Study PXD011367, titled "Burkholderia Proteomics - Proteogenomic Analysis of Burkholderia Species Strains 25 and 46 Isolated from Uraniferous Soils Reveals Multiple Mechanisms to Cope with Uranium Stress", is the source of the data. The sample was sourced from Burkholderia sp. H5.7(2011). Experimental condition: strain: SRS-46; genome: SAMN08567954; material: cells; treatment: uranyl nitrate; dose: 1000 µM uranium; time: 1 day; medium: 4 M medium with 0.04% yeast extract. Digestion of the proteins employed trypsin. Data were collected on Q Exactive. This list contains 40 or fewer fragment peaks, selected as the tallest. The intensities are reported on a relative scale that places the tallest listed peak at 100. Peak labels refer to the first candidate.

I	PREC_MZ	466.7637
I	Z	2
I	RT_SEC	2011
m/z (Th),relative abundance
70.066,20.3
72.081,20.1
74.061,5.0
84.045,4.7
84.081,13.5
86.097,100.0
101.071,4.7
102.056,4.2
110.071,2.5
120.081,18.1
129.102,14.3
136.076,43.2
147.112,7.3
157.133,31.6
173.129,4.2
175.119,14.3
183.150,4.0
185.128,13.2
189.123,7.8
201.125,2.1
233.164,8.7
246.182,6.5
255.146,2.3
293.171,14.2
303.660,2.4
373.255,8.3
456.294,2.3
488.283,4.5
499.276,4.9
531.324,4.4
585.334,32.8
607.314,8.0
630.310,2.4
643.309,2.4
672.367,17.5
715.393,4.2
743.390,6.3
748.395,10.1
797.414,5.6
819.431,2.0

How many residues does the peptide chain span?
The peptide has 8 residues.

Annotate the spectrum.
175.119 y1 +R; 373.255 y3 +VV; 488.283 y4 +D; 585.334 y5 +P; 293.171 y5++; 748.395 y6 +Y; 185.128 b2 +AL; 157.133 a2; 70.066 P immonium; 72.081 V immonium; 86.097 L/I immonium; 136.076 Y immonium

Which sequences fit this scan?
  ALYPDVVR (secure)

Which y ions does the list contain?
y1, y3, y4, y5 and y6.